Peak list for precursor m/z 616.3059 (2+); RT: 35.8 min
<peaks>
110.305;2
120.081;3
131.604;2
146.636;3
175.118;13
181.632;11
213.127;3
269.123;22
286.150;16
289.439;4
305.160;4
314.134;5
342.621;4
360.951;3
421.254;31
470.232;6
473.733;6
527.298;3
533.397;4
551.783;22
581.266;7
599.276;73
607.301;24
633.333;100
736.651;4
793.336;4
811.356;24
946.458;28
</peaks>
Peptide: ERPTDPDVFR
P(correct): 0.99
Modifications: none
Elemental formula: C53H82N16O18
Monoisotopic mass: 1230.5993 Da
Explained intensity: 89%
Bond coverage: 5 of 9
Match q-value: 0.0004
Precursor neutral mass: 1230.597 Da
Peak annotations: 175.118 -> y(1), 421.254 -> y(3), 633.333 -> y(5), 946.458 -> y(8), 473.733 -> y(8)++, 551.783 -> y(9)++, 286.150 -> b(2), 599.276 -> b(5), 811.356 -> b(7), 305.160 -> y(2)-NH3, 269.123 -> b(2)-NH3, 581.266 -> b(5)-H2O, 607.301 -> parent-H2O++, 314.134 -> int(PTD), 470.232 -> int(RPTD), 120.081 -> imm(F)

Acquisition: Sample origin: Arabidopsis thaliana. Sample conditions: genotype: DCS1 overexpression (YFP tag); treatment: immunoprecipitation bait DCS1 (YFP tag). The protease here was trypsin. For these measurements the instrument was Orbitrap Fusion and fragmentation was done by HCD.